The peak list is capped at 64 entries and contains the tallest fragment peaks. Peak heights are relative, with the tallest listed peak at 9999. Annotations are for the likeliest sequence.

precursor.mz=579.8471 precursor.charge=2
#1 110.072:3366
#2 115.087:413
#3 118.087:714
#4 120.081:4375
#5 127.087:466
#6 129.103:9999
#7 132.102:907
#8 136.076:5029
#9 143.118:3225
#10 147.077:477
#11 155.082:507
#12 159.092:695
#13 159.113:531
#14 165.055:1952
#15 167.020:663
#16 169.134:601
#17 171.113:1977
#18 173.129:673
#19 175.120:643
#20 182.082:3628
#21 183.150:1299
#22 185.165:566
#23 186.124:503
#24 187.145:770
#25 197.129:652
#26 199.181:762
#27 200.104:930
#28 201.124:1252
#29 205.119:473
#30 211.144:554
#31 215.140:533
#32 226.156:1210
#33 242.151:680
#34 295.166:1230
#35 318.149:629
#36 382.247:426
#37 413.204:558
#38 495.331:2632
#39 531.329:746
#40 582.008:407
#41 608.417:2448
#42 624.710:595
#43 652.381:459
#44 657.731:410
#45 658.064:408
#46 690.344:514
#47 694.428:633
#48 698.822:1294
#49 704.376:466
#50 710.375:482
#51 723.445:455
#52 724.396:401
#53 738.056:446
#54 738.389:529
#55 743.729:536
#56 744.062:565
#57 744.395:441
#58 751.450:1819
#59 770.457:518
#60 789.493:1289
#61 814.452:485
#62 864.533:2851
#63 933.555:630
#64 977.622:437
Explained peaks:
136.076  imm(Y)
182.082  y1
143.118  a2
864.533  b9
495.331  int. PKGVL
608.417  int. PKGVLL
171.113  b2
751.450  b8
789.493  y7
295.166  y2
242.151  b3
652.381  b7
977.622  b10
382.247  int. PKGV
Proposed sequence: GIAQPKGVLLY
Probability: 99%
Error: -1.0 ppm; Intensity explained: 37%; Backbone bonds with an ion: 7 of 10; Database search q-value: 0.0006; Organism: Homo sapiens; Observed mass: 1157.680 Da; Order not shown by the fragments: G1-I2, P5-G7

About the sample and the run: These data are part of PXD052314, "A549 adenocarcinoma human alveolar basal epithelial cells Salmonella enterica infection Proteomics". Species in the dataset: Escherichia coli and Homo sapiens. Conditions of this sample: strain: A549; material: cells. No protease digestion was performed before the peptides were measured. Precursors were fragmented using HCD; instrument: Orbitrap Exploris 480.